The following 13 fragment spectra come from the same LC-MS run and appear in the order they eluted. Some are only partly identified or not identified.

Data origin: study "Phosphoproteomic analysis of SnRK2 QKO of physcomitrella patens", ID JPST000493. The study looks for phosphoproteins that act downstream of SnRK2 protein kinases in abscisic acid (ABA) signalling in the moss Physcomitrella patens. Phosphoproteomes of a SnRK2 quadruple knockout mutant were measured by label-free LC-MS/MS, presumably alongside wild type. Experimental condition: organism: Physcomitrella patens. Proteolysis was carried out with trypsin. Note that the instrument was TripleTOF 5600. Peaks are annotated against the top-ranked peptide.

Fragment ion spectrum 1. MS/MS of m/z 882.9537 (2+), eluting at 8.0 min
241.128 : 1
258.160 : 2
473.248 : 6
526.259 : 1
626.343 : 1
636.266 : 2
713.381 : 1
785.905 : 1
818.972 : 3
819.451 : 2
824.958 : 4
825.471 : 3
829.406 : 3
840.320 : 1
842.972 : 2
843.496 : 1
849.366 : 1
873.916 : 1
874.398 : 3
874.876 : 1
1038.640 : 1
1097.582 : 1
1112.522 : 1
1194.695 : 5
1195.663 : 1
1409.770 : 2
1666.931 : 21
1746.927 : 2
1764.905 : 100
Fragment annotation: [(1764.905, "precursor"), (473.248, "y4"), (1194.695, "b12-H3PO4"), (258.160, "b2"), (1409.770, "y14-H3PO4"), (241.128, "b2-NH3"), (713.381, "b7"), (1038.640, "b10")]
Best hit: TRPVTSAVLLSS[Phospho]PNSR
Certainty: leaning
Could also be: TRPVTSAVLLS[Phospho]SPNSR [doubtful]
Same sequence; the site is what is uncertain.

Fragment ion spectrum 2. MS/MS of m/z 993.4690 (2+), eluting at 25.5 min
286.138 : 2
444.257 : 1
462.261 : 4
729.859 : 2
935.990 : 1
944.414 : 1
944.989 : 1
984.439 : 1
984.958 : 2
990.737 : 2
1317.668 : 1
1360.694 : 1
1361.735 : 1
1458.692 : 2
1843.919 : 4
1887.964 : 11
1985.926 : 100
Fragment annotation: [(1985.926, "precursor"), (984.958, "precursor-NH3++"), (286.138, "b3"), (1458.692, "y12"), (1360.694, "y12-H3PO4")]
Best hit: GVEIEPYSSLNTS[Phospho]PTRR
Certainty: doubtful
Could also be: GVEIEPYSS[Phospho]LNTSPTRR [doubtful]; GVEIEPYS[Phospho]SLNTSPTRR [doubtful]; GVEIEPYSSLNTSPT[Phospho]RR [doubtful]
Same sequence; the site is what is uncertain.

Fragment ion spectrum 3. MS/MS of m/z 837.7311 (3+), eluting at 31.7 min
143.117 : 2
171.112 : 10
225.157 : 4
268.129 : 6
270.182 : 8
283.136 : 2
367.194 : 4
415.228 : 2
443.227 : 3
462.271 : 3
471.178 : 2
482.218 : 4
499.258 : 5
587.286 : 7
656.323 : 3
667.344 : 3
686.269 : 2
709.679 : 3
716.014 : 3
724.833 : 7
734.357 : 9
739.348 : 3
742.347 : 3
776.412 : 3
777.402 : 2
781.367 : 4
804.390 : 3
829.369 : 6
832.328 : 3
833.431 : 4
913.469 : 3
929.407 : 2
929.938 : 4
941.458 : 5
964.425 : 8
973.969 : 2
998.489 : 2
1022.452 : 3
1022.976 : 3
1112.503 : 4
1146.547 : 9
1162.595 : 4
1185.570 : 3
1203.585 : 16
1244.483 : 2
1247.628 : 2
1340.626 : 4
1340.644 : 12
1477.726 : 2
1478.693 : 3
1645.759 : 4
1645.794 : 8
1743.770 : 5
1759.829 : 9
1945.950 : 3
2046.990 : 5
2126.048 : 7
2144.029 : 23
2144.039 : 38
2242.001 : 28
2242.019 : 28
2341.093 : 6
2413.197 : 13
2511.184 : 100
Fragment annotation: [(2511.184, "precursor"), (2242.001, "y21"), (2144.029, "y21-H3PO4"), (1203.585, "y12-H3PO4"), (171.112, "b2"), (1759.829, "y17-H3PO4"), (734.357, "y7-H3PO4"), (1146.547, "y11-H3PO4"), (1645.794, "y16-H3PO4"), (270.182, "b3"), (587.286, "y6-H3PO4"), (2341.093, "y22"), (1743.770, "y16"), (2046.990, "y20-H3PO4"), (929.938, "y18-H3PO4++"), (1340.626, "y13-H3PO4"), (833.431, "y8-H3PO4"), (1112.503, "y21-H2O++"), (832.328, "y7"), (1945.950, "y19-H3PO4"), (739.348, "y14-H3PO4++"), (1022.452, "y19++"), (143.117, "a2"), (929.407, "y17++")]
Best hit: GLVPTSVNPAHHGPSEVFGS[Phospho]QASR
Certainty: tentative
Could also be: GLVPTSVNPAHHGPSEVFGSQAS[Phospho]R [tentative]
Same sequence; the site is what is uncertain.

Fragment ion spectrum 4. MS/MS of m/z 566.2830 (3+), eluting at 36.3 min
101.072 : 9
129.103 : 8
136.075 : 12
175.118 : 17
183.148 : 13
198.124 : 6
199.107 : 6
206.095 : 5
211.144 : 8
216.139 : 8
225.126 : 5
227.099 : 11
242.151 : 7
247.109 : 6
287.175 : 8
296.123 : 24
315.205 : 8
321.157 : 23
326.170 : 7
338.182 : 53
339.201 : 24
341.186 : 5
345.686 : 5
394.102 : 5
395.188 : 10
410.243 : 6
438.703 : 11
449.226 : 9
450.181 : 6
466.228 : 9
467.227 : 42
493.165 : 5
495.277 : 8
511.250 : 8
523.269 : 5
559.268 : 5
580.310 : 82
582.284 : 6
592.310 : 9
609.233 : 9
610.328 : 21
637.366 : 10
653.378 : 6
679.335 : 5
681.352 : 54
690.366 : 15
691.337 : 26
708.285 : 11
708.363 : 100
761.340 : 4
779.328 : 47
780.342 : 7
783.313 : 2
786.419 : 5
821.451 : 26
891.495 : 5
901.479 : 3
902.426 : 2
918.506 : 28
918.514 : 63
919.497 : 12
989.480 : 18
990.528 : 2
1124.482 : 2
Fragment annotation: [(708.363, "y5"), (580.310, "y4"), (681.352, "b7-H3PO4"), (338.182, "y2"), (779.328, "b7"), (467.227, "y3"), (918.506, "y7"), (821.451, "y6"), (691.337, "y5-NH3"), (339.201, "internal-PLQ"), (321.157, "y2-NH3"), (610.328, "b6-H3PO4"), (989.480, "b9"), (175.118, "y1"), (690.366, "y5-H2O"), (183.148, "internal-PL-CO"), (136.075, "Y immonium"), (438.703, "b8++"), (708.285, "b6"), (101.072, "Q immonium"), (609.233, "b5"), (495.277, "y8++"), (211.144, "internal-PL"), (511.250, "b5-H3PO4"), (242.151, "internal-LQ"), (326.170, "internal-PEV"), (198.124, "b2-H2O"), (410.243, "internal-APLQ"), (199.107, "b2-NH3"), (891.495, "b9-H3PO4"), (341.186, "b7-H3PO4++"), (345.686, "y5-H2O++"), (394.102, "internal-S[Phospho]PE"), (559.268, "b10++"), (901.479, "y7-NH3")]
Best hit: SKS[Phospho]PEVAPLQLEYR
Certainty: leaning
Could also be: S[Phospho]KSPEVAPLQLEYR [doubtful]
Same sequence; the site is what is uncertain.

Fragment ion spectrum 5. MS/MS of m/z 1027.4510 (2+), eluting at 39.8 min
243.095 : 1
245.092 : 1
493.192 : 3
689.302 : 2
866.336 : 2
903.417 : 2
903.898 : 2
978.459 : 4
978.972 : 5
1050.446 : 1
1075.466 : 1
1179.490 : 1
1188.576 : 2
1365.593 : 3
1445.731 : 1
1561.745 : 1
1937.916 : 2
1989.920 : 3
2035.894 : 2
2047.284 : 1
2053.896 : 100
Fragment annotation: [(2053.896, "precursor"), (978.459, "precursor-H3PO4++"), (493.192, "b4"), (1365.593, "y13"), (1188.576, "b11"), (689.302, "b6"), (866.336, "y8"), (903.417, "y17++"), (1561.745, "y15"), (1050.446, "y10"), (1179.490, "y11")]
Best hit: [Gln->pyro-Glu]-QHPM[Oxidation]PVSVEAIGSSSS[Phospho]SFK
Certainty: doubtful
Could also be: [Gln->pyro-Glu]-QHPM[Oxidation]PVSVEAIGSSSSS[Phospho]FK [doubtful]; [Gln->pyro-Glu]-QHPM[Oxidation]PVSVEAIGSSS[Phospho]SSFK [doubtful]; [Gln->pyro-Glu]-QHPM[Oxidation]PVSVEAIGSS[Phospho]SSSFK [doubtful]
Same sequence; the site is what is uncertain.

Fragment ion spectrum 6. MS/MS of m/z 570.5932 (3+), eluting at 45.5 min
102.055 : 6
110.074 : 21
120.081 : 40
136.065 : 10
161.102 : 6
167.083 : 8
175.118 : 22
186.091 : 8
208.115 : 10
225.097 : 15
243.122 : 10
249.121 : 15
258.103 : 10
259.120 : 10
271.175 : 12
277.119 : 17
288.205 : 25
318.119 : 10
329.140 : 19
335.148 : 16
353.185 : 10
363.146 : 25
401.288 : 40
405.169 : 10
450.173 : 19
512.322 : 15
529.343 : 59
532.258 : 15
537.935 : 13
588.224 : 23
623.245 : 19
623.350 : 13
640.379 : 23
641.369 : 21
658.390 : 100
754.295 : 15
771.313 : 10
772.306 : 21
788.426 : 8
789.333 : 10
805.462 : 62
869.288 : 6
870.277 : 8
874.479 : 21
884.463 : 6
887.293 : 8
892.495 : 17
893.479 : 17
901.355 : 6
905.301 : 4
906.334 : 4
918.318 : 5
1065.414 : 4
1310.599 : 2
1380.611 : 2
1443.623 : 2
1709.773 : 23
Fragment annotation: [(658.390, "y5"), (805.462, "y6"), (529.343, "y4"), (120.081, "F immonium"), (401.288, "y3"), (363.146, "b3-NH3"), (288.205, "y2"), (640.379, "y5-H2O"), (1709.773, "precursor"), (175.118, "y1"), (110.074, "H immonium"), (641.369, "y5-NH3"), (874.479, "y7-H2O"), (623.245, "b6-H3PO4"), (450.173, "b4-NH3"), (277.119, "internal-FE"), (892.495, "y7"), (225.097, "b2-H2O"), (512.322, "y4-NH3"), (537.935, "precursor-H3PO4+++"), (271.175, "y2-NH3"), (788.426, "y6-NH3"), (887.293, "b8-H2O"), (102.055, "E immonium"), (905.301, "b8")]
Best hit: QNHSSS[Phospho]PSFEQLIR
Certainty: leaning
Could also be: QNHSS[Phospho]SPSFEQLIR [doubtful]
Same sequence; the site is what is uncertain.

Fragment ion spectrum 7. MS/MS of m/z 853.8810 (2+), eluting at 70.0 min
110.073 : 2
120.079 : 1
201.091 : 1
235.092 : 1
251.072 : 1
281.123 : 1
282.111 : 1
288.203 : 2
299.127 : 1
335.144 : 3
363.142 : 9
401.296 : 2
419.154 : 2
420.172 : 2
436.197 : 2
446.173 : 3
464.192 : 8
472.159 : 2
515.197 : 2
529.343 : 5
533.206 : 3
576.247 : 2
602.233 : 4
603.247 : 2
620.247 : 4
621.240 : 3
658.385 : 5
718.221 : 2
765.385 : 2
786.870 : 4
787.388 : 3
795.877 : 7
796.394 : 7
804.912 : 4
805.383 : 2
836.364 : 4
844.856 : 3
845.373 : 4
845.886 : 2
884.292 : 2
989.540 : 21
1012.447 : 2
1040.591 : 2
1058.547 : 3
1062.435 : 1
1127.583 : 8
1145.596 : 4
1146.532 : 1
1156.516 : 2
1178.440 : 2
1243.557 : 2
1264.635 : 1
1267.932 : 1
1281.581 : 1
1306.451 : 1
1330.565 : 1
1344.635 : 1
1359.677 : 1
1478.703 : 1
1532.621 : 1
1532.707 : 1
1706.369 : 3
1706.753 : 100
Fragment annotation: [(1706.753, "precursor"), (989.540, "y8"), (363.142, "b3"), (464.192, "b4"), (529.343, "y4"), (658.385, "y5"), (845.373, "precursor-NH3++"), (620.247, "b6-H3PO4"), (1145.596, "y10-H3PO4"), (335.144, "a3"), (533.206, "b5-H2O"), (446.173, "b4-H2O"), (1058.547, "y9-H3PO4"), (436.197, "a4"), (288.203, "y2"), (110.073, "H immonium"), (718.221, "b6"), (884.292, "b8-H2O"), (1243.557, "y10"), (1306.451, "b11"), (1344.635, "y11"), (120.079, "F immonium"), (1532.621, "b13")]
Best hit: [Gln->pyro-Glu]-QNHTSS[Phospho]PSFEQLIR
Certainty: fairly confident
Could also be: [Gln->pyro-Glu]-QNHTS[Phospho]SPSFEQLIR [doubtful]
Same sequence; the site is what is uncertain.
Formula: C70H108N21O27P

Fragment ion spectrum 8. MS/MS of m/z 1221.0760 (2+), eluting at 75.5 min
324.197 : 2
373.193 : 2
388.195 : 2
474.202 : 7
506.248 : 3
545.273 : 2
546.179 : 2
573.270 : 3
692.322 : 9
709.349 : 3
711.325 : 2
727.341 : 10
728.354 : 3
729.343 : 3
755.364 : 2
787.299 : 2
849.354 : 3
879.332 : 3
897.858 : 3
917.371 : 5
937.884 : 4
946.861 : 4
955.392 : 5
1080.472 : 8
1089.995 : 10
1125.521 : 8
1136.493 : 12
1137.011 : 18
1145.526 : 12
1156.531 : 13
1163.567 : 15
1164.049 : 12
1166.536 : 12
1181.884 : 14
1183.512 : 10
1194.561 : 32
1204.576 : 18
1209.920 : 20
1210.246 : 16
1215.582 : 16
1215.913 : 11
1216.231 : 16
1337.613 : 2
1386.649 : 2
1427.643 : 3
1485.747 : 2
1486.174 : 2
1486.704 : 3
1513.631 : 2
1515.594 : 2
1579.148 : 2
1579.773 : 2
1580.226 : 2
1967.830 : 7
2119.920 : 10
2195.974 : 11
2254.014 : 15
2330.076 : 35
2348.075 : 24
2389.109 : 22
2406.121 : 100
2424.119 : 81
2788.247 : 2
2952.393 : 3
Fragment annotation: no assignments
Best hit: no peptide assigned

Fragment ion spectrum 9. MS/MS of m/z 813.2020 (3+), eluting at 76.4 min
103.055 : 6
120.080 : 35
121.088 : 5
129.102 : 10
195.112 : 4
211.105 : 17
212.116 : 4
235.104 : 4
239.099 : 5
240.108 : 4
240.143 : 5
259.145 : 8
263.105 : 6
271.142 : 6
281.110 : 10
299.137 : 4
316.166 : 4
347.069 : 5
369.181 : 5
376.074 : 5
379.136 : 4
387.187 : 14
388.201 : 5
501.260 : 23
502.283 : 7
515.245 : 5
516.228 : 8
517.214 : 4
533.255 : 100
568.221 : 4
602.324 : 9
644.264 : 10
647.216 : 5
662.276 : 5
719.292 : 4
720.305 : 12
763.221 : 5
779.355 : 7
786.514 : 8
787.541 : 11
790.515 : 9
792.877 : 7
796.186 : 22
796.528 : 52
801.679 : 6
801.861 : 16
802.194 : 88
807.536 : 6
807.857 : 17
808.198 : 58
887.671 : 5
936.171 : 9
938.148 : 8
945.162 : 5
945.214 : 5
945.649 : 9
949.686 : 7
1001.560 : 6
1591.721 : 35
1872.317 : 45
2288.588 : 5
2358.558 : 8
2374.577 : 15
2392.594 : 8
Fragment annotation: no assignments
Best hit: unassigned

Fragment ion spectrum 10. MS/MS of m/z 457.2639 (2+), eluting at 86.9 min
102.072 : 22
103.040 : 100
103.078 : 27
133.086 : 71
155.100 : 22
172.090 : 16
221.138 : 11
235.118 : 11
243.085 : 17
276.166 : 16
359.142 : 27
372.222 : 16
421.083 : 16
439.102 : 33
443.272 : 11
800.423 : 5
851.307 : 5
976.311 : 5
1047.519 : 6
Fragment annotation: no assignments
Best hit: unassigned

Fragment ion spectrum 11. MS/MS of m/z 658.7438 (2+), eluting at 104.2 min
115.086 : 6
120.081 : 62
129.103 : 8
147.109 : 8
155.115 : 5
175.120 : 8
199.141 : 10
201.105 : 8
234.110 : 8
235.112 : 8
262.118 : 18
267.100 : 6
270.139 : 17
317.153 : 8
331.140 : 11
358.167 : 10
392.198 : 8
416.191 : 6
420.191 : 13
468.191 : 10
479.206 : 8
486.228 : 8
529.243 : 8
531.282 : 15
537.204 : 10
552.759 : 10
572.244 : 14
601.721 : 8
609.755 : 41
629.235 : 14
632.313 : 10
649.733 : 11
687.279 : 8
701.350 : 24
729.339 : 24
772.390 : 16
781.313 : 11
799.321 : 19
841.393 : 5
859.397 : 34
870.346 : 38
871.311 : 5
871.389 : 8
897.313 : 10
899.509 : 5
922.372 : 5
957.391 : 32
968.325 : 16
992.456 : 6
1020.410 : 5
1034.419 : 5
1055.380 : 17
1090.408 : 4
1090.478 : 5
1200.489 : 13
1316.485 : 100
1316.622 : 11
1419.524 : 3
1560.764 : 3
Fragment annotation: [(1316.485, "precursor"), (120.081, "F immonium"), (609.755, "precursor-H3PO4++"), (870.346, "y8-H3PO4"), (957.391, "y9-H3PO4"), (799.321, "y7-H3PO4"), (262.118, "b3"), (1055.380, "y9"), (968.325, "y8"), (531.282, "y5-H3PO4"), (420.191, "b5"), (331.140, "b4-H2O"), (649.733, "precursor-H2O++"), (632.313, "y6-H3PO4"), (897.313, "y7"), (601.721, "y10++"), (129.103, "y1-H2O"), (479.206, "y9-H3PO4++")]
Best hit: GGFSAS[Phospho]TDSLS[Phospho]K
Certainty: tentative
Could also be: GGFSAST[Phospho]DSLS[Phospho]K [doubtful]; GGFSAS[Phospho]TDS[Phospho]LSK [doubtful]; GGFSAST[Phospho]DS[Phospho]LSK [doubtful]
Same sequence; the site is what is uncertain.

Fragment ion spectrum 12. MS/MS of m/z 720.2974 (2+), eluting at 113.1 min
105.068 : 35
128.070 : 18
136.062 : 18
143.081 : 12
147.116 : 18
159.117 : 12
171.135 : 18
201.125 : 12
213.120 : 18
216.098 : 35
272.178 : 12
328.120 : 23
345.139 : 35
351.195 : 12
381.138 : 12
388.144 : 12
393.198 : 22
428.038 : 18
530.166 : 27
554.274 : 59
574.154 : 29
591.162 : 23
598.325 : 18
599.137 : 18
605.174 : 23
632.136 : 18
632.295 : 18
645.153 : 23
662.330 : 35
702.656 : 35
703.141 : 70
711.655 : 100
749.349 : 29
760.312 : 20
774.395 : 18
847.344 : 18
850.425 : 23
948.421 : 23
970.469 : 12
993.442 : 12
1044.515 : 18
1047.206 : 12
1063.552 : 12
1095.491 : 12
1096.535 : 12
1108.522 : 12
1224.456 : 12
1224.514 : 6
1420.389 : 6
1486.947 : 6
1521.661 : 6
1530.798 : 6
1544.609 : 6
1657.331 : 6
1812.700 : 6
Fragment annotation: [(216.098, "b2"), (345.139, "b3"), (662.330, "y6-H3PO4"), (749.349, "y7-H3PO4"), (328.120, "b3-NH3"), (850.425, "y8-H3PO4"), (393.198, "y3"), (760.312, "y6"), (847.344, "y7"), (1224.514, "y10")]
Best hit: SQEFTSSIS[Phospho]M[Oxidation]AR
Certainty: leaning
Could also be: SQEFTSS[Phospho]ISM[Oxidation]AR [doubtful]
Same sequence; the site is what is uncertain.

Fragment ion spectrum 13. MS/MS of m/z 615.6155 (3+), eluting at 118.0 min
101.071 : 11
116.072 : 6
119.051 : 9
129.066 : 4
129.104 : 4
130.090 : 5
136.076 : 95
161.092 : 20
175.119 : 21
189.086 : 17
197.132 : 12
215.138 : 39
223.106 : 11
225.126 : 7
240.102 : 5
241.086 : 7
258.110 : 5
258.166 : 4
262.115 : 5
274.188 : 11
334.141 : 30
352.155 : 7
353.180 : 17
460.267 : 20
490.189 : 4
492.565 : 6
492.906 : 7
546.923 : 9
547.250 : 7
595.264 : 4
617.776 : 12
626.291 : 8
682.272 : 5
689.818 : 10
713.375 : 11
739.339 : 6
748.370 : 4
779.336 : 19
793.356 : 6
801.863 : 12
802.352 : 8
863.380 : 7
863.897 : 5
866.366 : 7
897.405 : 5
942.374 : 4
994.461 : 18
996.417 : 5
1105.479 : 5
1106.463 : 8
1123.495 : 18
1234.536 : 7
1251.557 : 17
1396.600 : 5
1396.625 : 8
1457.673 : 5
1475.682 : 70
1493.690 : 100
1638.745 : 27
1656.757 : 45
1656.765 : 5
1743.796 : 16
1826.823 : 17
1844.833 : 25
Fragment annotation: no assignments
Best hit: unidentified